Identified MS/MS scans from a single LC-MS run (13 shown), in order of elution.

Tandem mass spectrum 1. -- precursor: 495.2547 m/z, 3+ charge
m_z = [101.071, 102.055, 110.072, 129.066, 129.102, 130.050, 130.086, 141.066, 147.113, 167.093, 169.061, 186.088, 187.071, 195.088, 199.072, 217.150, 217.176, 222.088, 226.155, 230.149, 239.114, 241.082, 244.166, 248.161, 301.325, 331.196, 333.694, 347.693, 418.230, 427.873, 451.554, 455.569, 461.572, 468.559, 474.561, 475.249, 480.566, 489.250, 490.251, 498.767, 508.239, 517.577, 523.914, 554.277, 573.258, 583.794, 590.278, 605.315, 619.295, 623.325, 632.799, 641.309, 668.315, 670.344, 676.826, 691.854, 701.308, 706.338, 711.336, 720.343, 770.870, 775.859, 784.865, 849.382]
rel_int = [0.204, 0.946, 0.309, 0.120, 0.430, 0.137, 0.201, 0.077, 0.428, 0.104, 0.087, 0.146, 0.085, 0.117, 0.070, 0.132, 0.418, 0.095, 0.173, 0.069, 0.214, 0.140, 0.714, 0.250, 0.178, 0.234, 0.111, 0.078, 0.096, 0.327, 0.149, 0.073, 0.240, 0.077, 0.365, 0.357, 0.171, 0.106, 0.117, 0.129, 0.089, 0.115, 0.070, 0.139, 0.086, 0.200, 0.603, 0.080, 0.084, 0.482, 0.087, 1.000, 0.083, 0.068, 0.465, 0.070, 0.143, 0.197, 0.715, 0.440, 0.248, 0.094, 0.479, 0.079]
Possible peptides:
1) THIRLGDDAQETK: 99%
Formula: C61H102N20O23
Calculated mass: 1482.7427 Da
Intensity explained: 30%
Neutral mass: 1482.742 Da
Ion assignments: 101.071 (immonium Q) | 102.055 (immonium E) | 110.072 (immonium H) | 129.102 (y1-H2O+) | 130.086 (y1-NH3+) | 147.113 (y1+) | 230.149 (y2-H2O+) | 239.114 (b2+) | 248.161 (y2+) | 331.196 (b6-NH3++) | 461.572 (y12+++) | 489.250 (prec-H2O+++) | 490.251 (b9++) | 554.277 (b10++) | 623.325 (y11++) | 691.854 (y12++)

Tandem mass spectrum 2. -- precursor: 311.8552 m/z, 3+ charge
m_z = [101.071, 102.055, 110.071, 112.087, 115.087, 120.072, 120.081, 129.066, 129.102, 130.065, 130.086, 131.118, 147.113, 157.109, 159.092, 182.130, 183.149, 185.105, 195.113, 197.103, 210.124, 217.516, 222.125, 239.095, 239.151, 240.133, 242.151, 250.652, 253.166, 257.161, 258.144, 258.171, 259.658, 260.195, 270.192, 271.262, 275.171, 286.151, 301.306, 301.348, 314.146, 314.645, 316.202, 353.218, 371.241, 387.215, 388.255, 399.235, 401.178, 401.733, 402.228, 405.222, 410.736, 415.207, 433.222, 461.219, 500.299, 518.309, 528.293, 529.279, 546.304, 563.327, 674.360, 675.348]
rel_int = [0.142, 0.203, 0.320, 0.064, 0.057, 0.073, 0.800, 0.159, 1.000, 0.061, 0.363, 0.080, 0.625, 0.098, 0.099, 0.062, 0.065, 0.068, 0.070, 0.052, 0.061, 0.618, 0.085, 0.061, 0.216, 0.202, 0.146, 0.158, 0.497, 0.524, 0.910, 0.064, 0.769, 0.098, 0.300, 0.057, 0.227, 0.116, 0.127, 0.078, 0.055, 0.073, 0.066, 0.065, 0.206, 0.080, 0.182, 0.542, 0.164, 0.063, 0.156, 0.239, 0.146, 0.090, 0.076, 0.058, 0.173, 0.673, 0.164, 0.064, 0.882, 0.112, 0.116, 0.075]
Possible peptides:
1) IREFIQK: 98%
Formula: C43H72N12O11
Calculated mass: 932.5444 Da
Intensity explained: 65%
Neutral mass: 932.544 Da
Ion assignments: 101.071 (immonium Q) | 102.055 (immonium E) | 112.087 (immonium R-NH3) | 120.081 (immonium F) | 129.102 (y1-H2O+) | 130.086 (y1-NH3+) | 147.113 (y1+) | 222.125 (y5+++) | 242.151 (internal IQ) | 253.166 (b2-NH3+) | 257.161 (y2-H2O+) | 258.144 (y2-NH3+) | 270.192 (b2+) | 275.171 (y2+) | 286.151 (internal RE) | 371.241 (a3+) | 388.255 (y3+) | 399.235 (b3+) | 401.733 (y6-H2O++) | 402.228 (y6-NH3++) | 410.736 (y6++) | 415.207 (internal REF-H2O) | 433.222 (internal REF) | 518.309 (a4+) | 528.293 (b4-H2O+) | 529.279 (b4-NH3+) | 546.304 (b4+)

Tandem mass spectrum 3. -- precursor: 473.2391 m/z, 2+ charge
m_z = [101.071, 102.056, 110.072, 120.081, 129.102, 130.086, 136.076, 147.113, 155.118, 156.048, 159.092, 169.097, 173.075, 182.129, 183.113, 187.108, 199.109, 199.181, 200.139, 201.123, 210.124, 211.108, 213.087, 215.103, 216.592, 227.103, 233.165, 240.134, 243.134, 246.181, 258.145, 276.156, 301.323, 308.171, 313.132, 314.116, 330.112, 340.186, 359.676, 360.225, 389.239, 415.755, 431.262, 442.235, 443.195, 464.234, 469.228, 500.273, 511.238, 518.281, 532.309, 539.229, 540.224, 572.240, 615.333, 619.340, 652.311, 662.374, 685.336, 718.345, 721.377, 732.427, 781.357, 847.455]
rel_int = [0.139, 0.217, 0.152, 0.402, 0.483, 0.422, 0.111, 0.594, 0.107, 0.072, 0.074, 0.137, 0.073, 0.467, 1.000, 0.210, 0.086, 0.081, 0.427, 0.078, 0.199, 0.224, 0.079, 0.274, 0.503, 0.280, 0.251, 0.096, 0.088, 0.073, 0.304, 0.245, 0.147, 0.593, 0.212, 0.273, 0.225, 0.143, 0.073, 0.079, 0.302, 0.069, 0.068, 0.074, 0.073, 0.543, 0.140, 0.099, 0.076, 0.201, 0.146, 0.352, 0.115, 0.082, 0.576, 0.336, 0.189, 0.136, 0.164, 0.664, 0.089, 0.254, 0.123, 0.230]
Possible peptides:
1) QVCPELEK: 99%
Formula: C40H68N10O14S
Calculated mass: 944.4637 Da
Intensity explained: 57%
Neutral mass: 944.464 Da
Ion assignments: 101.071 (a1+) | 102.056 (immonium E) | 129.102 (y1-H2O+) | 130.086 (y1-NH3+) | 147.113 (y1+) | 199.109 (internal PE-CO) | 200.139 (a2+) | 210.124 (b2-H2O+) | 211.108 (b2-NH3+) | 227.103 (internal PE) | 243.134 (internal EL) | 258.145 (y2-H2O+) | 276.156 (y2+) | 308.171 (y5++) | 313.132 (b3-H2O+) | 314.116 (b3-NH3+) | 330.112 (internal CPE) | 340.186 (internal PEL) | 359.676 (y6++) | 389.239 (y3+) | 443.195 (internal CPEL) | 464.234 (prec-H2O++) | 469.228 (internal PELE) | 500.273 (y4-H2O+) | 518.281 (y4+) | 539.229 (b5-H2O+) | 615.333 (y5+) | 652.311 (b6-H2O+) | 718.345 (y6+) | 781.357 (b7-H2O+)
Probably co-isolated: VDLSTANVK (2+), giving 215.103 (b2+) | 246.181 (y2+) | 360.225 (y3+) | 431.262 (y4+) | 532.309 (y5+) | 619.340 (y6+) | 732.427 (y7+) | 847.455 (y8+)

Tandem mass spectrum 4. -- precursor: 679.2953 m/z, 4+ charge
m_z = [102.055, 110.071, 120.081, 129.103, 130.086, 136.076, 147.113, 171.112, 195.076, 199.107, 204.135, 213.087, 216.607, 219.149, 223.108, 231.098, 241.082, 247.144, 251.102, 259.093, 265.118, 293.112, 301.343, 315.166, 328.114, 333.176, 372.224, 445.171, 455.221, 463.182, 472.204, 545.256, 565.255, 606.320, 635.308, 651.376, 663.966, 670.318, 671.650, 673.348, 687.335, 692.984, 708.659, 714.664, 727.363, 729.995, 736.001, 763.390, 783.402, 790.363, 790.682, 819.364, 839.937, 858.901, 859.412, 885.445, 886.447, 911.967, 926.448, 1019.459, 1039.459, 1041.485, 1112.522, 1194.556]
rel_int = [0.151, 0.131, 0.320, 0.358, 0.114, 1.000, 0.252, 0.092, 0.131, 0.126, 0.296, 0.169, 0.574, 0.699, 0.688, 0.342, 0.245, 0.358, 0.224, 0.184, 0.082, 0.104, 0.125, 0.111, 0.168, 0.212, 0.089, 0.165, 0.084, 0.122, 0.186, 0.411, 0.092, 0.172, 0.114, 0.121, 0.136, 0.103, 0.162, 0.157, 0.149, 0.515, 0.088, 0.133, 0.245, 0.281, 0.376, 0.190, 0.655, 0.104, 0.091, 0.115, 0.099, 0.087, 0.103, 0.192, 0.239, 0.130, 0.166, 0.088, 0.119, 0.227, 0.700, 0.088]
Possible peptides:
1) EESYESSGEHESLTM(+15.99)ESLKPDEGK: 90%
Formula: C111H172N28O49S
Calculated mass: 2713.1549 Da
Intensity explained: 38%
Neutral mass: 2713.152 Da
Ion assignments: 102.055 (a1+) | 110.071 (immonium H) | 129.103 (y1-H2O+) | 130.086 (y1-NH3+) | 136.076 (immonium Y) | 147.113 (y1+) | 204.135 (y2+) | 231.098 (a2+) | 241.082 (b2-H2O+) | 259.093 (b2+) | 315.166 (y3-H2O+) | 328.114 (b3-H2O+) | 333.176 (y3+) | 545.256 (y5+) | 663.966 (y18+++) | 673.348 (y6+) | 692.984 (y19+++) | 736.001 (y20+++) | 790.363 (y21+++) | 819.364 (y22+++) | 858.901 (y15++)

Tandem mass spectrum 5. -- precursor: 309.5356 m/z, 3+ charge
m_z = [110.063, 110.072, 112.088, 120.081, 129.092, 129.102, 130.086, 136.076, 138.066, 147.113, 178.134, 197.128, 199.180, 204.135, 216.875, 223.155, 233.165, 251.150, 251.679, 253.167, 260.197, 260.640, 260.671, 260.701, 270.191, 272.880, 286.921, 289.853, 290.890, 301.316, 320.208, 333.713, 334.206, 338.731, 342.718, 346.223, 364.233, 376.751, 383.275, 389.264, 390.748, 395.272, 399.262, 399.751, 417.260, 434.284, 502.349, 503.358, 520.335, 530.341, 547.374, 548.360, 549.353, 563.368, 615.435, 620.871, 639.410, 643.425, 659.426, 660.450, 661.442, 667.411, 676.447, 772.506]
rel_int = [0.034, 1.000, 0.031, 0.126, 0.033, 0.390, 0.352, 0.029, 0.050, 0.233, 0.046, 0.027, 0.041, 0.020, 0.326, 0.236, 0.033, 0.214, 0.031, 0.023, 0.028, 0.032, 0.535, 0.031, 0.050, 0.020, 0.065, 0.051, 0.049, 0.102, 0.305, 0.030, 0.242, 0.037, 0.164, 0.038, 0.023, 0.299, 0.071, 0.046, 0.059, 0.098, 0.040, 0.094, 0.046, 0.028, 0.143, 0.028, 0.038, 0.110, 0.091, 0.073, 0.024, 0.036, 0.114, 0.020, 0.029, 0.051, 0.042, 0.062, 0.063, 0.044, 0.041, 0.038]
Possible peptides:
1) HLLRFIK: 99%
Formula: C45H75N13O8
Calculated mass: 925.5862 Da
Intensity explained: 61%
Neutral mass: 925.585 Da
Ion assignments: 110.072 (immonium H) | 112.088 (immonium R-NH3) | 120.081 (immonium F) | 129.102 (y1-H2O+) | 130.086 (y1-NH3+) | 147.113 (y1+) | 204.135 (y3++) | 223.155 (a2+) | 251.150 (b2+) | 260.197 (y2+) | 260.671 (b4++) | 270.191 (internal LR) | 334.206 (b5++) | 338.731 (y5++) | 346.223 (b3-H2O+) | 364.233 (b3+) | 383.275 (internal LLR) | 390.748 (b6++) | 395.272 (y6++) | 417.260 (internal LRF) | 520.335 (b4+) | 530.341 (internal LLRF) | 563.368 (y4+) | 639.410 (a5+) | 659.426 (y5-NH3+) | 667.411 (b5+) | 676.447 (y5+) | 772.506 (y6-NH3+)

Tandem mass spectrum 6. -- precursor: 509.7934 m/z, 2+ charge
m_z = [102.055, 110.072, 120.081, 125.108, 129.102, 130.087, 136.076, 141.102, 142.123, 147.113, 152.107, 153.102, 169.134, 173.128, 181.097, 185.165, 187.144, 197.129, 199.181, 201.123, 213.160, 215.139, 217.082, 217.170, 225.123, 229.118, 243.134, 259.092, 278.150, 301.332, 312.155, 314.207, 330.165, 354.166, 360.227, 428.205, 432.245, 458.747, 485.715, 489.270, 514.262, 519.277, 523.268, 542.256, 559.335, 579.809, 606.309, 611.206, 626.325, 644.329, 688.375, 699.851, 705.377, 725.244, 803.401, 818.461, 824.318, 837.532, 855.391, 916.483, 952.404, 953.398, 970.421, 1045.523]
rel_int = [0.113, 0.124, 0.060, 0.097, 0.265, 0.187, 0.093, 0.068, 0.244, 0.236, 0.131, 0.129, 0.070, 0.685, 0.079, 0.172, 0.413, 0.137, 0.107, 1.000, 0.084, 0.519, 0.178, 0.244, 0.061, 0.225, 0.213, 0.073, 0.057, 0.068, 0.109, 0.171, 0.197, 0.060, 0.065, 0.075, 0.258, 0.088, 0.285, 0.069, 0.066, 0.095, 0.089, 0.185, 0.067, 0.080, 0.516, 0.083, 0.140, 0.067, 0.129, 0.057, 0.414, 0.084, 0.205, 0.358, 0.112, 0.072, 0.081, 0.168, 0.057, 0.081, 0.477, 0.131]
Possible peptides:
1) SLLVSSPSTK: 99%
Formula: C44H79N11O16
Calculated mass: 1017.5706 Da
Intensity explained: 37%
Neutral mass: 1017.572 Da
Ion assignments: 129.102 (y1-H2O+) | 130.087 (y1-NH3+) | 147.113 (y1+) | 173.128 (a2+) | 201.123 (b2+) | 314.207 (b3+) | 432.245 (y4+) | 519.277 (y5+) | 606.309 (y6+) | 705.377 (y7+) | 818.461 (y8+)

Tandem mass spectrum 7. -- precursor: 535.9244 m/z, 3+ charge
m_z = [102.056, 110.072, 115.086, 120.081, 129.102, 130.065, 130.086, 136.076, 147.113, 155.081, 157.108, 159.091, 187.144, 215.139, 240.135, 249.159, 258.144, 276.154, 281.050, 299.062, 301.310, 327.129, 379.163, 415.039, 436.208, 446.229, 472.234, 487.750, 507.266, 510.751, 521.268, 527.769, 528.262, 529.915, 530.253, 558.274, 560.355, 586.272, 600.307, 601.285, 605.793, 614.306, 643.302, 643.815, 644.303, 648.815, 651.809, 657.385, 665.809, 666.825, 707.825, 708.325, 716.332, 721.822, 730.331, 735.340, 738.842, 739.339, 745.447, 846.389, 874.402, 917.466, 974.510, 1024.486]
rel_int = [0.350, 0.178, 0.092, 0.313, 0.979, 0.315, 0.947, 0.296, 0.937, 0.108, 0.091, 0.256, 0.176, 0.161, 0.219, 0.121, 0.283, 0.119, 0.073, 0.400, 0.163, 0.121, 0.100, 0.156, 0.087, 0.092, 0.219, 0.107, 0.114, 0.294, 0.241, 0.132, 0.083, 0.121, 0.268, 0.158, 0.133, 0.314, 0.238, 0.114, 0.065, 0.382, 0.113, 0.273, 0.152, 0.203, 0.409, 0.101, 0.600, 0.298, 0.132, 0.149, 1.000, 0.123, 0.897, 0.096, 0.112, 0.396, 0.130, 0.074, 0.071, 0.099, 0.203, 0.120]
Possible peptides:
1) RWNEERGLWCEK: 99%
Formula: C70H104N22O20S
Calculated mass: 1604.7518 Da
Intensity explained: 55%
Neutral mass: 1604.751 Da
Ion assignments: 102.056 (immonium E) | 129.102 (y1-H2O+) | 130.086 (y1-NH3+) | 147.113 (y1+) | 159.091 (immonium W) | 258.144 (y2-H2O+) | 276.154 (y2+) | 379.163 (y3+) | 436.208 (b6++) | 446.229 (y7++) | 510.751 (y8++) | 521.268 (b8++) | 529.915 (prec-H2O+++) | 530.253 (prec-NH3+++) | 586.272 (b4+) | 605.793 (b9-NH3++) | 614.306 (b9++) | 665.809 (b10++) | 716.332 (y11-H2O++) | 721.822 (b11-NH3++) | 730.331 (b11++) | 735.340 (y6+) | 1024.486 (b8-NH3+)

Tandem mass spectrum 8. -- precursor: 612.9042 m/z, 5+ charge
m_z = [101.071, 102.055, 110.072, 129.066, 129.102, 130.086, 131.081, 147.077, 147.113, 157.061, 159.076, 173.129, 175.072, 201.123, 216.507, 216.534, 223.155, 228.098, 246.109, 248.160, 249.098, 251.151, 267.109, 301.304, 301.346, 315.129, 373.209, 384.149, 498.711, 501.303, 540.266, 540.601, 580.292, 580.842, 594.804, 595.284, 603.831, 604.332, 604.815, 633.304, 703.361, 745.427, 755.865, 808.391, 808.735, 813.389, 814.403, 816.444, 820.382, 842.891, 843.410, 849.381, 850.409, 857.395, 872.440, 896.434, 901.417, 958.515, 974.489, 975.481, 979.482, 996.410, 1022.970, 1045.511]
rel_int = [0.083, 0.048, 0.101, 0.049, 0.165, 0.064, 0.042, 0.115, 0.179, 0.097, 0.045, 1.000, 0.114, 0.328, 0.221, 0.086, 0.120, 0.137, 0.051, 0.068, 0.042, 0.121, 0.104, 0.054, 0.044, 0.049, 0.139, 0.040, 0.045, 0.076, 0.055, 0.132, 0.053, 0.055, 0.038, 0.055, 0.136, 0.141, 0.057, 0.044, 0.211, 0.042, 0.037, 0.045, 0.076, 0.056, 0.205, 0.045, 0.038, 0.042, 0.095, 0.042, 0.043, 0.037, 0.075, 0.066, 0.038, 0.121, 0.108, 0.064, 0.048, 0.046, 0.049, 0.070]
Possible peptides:
1) TVSSASSPAMTHRNLTSSSLNDISDKPEK: 90%
Formula: C125H210N38O49S
Calculated mass: 3059.4830 Da
Intensity explained: 57%
Neutral mass: 3059.485 Da
Ion assignments: 102.055 (immonium E) | 110.072 (immonium H) | 129.102 (y1-H2O+) | 130.086 (y1-NH3+) | 131.081 (internal SA-CO) | 147.077 (internal SS-CO) | 147.113 (y1+) | 157.061 (internal SS-H2O) | 159.076 (internal SA) | 173.129 (a2+) | 175.072 (internal SS) | 201.123 (b2+) | 228.098 (internal SSA-H2O) | 246.109 (internal SSA) | 251.151 (y4++) | 373.209 (y3+) | 501.303 (y4+) | 703.361 (y6+) | 814.403 (y22+++) | 816.444 (y7+) | 843.410 (y23+++) | 872.440 (y24+++) | 901.417 (b10-H2O+) | 1045.511 (y9+)

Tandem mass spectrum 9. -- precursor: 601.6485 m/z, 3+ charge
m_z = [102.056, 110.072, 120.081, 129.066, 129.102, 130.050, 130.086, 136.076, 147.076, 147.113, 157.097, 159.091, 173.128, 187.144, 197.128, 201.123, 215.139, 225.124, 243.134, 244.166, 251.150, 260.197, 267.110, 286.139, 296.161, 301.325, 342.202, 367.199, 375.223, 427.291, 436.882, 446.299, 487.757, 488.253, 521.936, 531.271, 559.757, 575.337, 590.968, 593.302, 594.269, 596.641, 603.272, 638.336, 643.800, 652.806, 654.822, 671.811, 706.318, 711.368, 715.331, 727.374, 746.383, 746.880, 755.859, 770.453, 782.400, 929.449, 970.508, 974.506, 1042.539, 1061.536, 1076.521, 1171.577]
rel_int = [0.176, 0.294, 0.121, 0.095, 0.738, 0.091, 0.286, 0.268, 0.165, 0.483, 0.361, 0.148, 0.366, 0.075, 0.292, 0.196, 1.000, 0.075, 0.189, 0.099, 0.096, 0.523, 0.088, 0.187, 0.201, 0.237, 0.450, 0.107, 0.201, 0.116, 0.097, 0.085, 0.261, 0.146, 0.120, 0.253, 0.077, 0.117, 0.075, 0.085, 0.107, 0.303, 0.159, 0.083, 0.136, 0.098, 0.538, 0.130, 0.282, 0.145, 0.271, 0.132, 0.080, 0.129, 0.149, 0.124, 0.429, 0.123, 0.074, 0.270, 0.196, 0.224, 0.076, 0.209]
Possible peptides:
1) GVEIETISPGDGRTFPK: 90%
Formula: C79H127N21O27
Calculated mass: 1801.9210 Da
Intensity explained: 30%
Neutral mass: 1801.924 Da
Ion assignments: 102.056 (immonium E) | 120.081 (immonium F) | 129.102 (a2+) | 130.086 (y1-NH3+) | 147.113 (y1+) | 157.097 (b2+) | 244.166 (y2+) | 286.139 (b3+) | 342.202 (internal VEI) | 487.757 (y9++) | 531.271 (y10++) | 638.336 (y12++) | 974.506 (y9+) | 1061.536 (y10+)

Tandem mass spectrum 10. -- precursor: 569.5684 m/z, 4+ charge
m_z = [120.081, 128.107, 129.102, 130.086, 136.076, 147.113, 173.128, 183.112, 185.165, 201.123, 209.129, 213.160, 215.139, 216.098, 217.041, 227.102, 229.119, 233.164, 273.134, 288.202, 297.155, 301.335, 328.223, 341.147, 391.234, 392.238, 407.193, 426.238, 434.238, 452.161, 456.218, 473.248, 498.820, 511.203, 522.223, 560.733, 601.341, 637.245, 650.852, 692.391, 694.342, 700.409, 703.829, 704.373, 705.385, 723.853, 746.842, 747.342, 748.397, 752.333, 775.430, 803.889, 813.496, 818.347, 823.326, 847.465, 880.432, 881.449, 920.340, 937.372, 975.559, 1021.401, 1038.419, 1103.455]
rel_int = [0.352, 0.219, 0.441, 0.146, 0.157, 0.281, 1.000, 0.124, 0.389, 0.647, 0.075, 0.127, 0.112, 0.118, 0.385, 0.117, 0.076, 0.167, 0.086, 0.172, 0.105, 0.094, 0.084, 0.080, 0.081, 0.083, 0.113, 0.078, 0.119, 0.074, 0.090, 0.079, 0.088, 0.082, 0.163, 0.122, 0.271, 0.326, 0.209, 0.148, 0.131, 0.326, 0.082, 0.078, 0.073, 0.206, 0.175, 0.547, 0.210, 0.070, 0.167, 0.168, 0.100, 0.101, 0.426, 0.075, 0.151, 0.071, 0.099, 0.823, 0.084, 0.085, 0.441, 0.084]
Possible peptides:
1) SLIYRDVKPENFLVGRPGSK: 90%
Formula: C103H167N29O29
Calculated mass: 2274.2485 Da
Intensity explained: 38%
Neutral mass: 2274.244 Da
Ion assignments: 120.081 (immonium F) | 129.102 (y1-H2O+) | 130.086 (y1-NH3+) | 136.076 (immonium Y) | 147.113 (y1+) | 173.128 (a2+) | 183.112 (b2-H2O+) | 201.123 (b2+) | 341.147 (internal PEN) | 434.238 (y12+++) | 601.341 (y6+) | 650.852 (y12++) | 692.391 (y18+++) | 700.409 (y7+) | 748.397 (b6+) | 813.496 (y8+) | 847.465 (b7+) | 975.559 (b8+)

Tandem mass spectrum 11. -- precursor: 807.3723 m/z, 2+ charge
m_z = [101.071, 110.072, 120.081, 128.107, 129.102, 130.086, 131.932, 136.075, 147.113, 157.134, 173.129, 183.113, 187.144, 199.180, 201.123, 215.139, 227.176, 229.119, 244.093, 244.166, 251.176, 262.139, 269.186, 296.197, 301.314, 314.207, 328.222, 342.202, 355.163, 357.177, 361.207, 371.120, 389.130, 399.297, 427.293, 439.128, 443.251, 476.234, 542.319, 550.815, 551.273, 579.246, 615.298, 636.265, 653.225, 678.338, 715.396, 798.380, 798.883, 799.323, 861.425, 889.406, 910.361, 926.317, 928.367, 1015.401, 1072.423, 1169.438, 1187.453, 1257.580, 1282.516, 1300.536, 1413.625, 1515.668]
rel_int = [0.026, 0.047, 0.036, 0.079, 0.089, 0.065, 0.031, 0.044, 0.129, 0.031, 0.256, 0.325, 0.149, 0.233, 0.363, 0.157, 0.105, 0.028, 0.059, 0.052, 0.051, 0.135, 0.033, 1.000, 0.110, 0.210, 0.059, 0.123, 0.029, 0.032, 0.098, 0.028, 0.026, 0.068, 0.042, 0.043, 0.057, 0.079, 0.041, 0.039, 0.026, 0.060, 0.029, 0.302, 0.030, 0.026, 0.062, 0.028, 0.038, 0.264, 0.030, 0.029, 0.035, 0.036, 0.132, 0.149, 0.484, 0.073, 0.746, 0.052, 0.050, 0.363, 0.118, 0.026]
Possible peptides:
1) VTLLDGSEYGCDVDK: 99%
Formula: C68H108N16O27S
Calculated mass: 1612.7291 Da
Intensity explained: 86%
Neutral mass: 1612.730 Da
Ion assignments: 129.102 (y1-H2O+) | 130.086 (y1-NH3+) | 136.075 (immonium Y) | 147.113 (y1+) | 173.129 (a2+) | 183.113 (b2-H2O+) | 187.144 (internal TL-CO) | 199.180 (internal LL-CO) | 201.123 (b2+) | 215.139 (internal TL) | 227.176 (internal LL) | 229.119 (internal LD) | 262.139 (y2+) | 296.197 (b3-H2O+) | 314.207 (b3+) | 328.222 (internal TLL) | 342.202 (internal LLD) | 361.207 (y3+) | 389.130 (internal DGSE) | 399.297 (a4+) | 427.293 (b4+) | 439.128 (internal YGCD) | 443.251 (internal TLLD) | 476.234 (y4+) | 542.319 (b5+) | 579.246 (y5+) | 636.265 (y6+) | 799.323 (y7+) | 910.361 (y8-H2O+) | 928.367 (y8+) | 1015.401 (y9+) | 1072.423 (y10+) | 1169.438 (y11-H2O+) | 1187.453 (y11+) | 1282.516 (y12-H2O+) | 1300.536 (y12+) | 1413.625 (y13+)

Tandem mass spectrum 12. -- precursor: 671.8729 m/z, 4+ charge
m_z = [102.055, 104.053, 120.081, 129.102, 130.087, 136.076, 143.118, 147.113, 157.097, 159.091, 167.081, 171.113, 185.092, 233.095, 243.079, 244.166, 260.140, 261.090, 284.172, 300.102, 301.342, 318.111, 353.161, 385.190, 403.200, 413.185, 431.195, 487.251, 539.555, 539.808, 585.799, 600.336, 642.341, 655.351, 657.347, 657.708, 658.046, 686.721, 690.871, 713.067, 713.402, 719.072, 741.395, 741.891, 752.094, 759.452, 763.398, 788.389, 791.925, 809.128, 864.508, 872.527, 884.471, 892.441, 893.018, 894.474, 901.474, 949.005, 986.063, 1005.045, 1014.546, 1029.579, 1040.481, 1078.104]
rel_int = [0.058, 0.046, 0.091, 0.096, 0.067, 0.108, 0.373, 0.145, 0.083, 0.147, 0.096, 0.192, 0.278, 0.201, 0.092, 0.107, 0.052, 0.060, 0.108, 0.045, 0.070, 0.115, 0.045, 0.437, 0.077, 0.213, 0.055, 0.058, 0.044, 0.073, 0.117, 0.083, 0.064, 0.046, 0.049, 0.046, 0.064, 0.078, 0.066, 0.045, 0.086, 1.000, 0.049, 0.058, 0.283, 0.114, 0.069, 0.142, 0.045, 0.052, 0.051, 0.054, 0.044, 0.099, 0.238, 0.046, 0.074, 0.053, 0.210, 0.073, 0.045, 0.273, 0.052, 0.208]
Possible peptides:
1) EMGIVPSWGGTSRLVEIIGSRQALK: 90%
Formula: C118H198N34O35S
Calculated mass: 2683.4480 Da
Intensity explained: 58%
Neutral mass: 2683.462 Da
Ion assignments: 102.055 (a1+) | 104.053 (immonium M) | 129.102 (y1-H2O+) | 130.087 (y1-NH3+) | 147.113 (y1+) | 157.097 (internal PS-CO) | 159.091 (immonium W) | 167.081 (internal PS-H2O) | 185.092 (internal PS) | 233.095 (a2+) | 243.079 (b2-H2O+) | 261.090 (b2+) | 300.102 (b3-H2O+) | 318.111 (b3+) | 403.200 (a4+) | 413.185 (b4-H2O+) | 431.195 (b4+) | 657.708 (y18+++) | 658.046 (y18+++ 13C) | 686.721 (y19+++) | 719.072 (y20+++) | 752.094 (y21+++) | 759.452 (y7+) | 864.508 (y16++) | 872.527 (y8+) | 893.018 (y17++) | 986.063 (y18++) | 1029.579 (y19++) | 1078.104 (y20++)
Probably co-isolated: GITWGEDTLM(+15.99)EYLENPK (3+), giving 171.113 (b2+) | 244.166 (y2+) | 487.251 (y4+) | 600.336 (y5+) | 763.398 (y6+) | 892.441 (y7+)

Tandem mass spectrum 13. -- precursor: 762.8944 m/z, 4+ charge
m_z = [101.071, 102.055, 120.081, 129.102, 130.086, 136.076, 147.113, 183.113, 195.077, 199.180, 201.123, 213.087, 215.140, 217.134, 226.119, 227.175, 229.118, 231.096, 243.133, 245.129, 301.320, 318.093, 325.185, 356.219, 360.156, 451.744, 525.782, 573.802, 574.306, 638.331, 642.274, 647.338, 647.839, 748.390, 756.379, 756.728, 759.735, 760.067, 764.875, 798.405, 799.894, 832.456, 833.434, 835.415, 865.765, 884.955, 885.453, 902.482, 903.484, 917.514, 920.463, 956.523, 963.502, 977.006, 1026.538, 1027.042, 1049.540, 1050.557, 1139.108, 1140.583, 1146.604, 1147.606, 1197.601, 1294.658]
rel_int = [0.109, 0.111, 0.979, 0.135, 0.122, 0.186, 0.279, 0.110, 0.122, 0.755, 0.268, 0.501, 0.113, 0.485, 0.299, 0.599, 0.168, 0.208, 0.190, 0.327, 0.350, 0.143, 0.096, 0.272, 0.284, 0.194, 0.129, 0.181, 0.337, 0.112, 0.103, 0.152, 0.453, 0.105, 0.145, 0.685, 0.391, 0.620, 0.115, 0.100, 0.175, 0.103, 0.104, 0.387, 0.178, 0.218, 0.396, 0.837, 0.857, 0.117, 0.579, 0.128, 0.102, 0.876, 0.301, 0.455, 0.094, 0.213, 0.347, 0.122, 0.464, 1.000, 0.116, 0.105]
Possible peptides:
1) LLEVSDDPQVLAVAAHDVGEYVRHYPR: 90%
Formula: C136H210N38O42
Calculated mass: 3047.5465 Da
Intensity explained: 37%
Neutral mass: 3047.548 Da
Ion assignments: 101.071 (immonium Q) | 102.055 (immonium E) | 136.076 (immonium Y) | 199.180 (a2+) | 227.175 (b2+) | 318.093 (internal SDD) | 325.185 (internal PQV) | 356.219 (b3+) | 638.331 (y10++) | 759.735 (y20+++) | 760.067 (y20+++ 13C) | 799.894 (y13++) | 835.415 (y14++) | 884.955 (y15++) | 885.453 (y15++ 13C) | 920.463 (y16++) | 977.006 (y17++) | 1026.538 (y18++) | 1027.042 (y18++ 13C) | 1139.108 (y20++)

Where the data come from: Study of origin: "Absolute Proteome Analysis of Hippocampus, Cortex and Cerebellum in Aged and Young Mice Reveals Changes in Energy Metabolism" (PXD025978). Species sampled: Mus musculus. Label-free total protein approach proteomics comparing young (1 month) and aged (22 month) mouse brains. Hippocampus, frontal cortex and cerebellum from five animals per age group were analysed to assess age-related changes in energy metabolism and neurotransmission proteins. Conditions of this sample: strain: C57BL/10J; extract: SDS lysate, MED FASP LysC and trypsin digest. Protein digestion was performed with trypsin. Spectra from Q Exactive HF, fragmentation method HCD.